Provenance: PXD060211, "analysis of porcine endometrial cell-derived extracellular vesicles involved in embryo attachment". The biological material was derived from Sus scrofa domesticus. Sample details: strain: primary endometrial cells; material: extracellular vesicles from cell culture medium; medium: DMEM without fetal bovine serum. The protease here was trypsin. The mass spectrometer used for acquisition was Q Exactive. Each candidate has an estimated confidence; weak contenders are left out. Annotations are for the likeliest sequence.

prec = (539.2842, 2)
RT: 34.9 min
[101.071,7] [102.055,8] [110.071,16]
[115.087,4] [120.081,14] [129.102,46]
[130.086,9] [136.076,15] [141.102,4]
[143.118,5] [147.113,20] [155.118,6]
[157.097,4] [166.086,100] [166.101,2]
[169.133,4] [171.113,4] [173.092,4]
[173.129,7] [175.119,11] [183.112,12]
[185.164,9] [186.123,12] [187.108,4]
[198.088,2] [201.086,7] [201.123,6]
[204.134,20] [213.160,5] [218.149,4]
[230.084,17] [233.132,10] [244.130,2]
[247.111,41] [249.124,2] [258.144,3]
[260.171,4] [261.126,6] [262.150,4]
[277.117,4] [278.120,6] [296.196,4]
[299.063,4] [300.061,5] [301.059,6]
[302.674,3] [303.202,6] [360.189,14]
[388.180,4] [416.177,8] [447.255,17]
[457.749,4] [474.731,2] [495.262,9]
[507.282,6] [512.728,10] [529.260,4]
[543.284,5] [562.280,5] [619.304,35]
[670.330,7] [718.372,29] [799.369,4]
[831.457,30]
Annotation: y1 at 147.11; y2 at 204.13; y3 at 303.20; y5 at 447.26; y6 at 562.28; y7 at 619.30; y8 at 718.37; y9 at 831.46; b2 at 247.11; y1-H2O at 129.10; y1-NH3 at 130.09; y2-H2O at 186.12; y2-NH3 at 187.11; b2-CH4SO at 183.11; b3-CH4SO at 296.20; precursor-CH4SO++ at 507.28; internal SGV at 244.13
Likeliest peptide: VM[+15.9949]LVGDSGVGK, very strong
Modifications: oxidation on M2; Precursor mass error: +0.2 ppm; Share of listed intensity explained: 43%; Backbone bonds with an ion: 8 of 10; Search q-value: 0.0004; Neutral mass: 1076.554 Da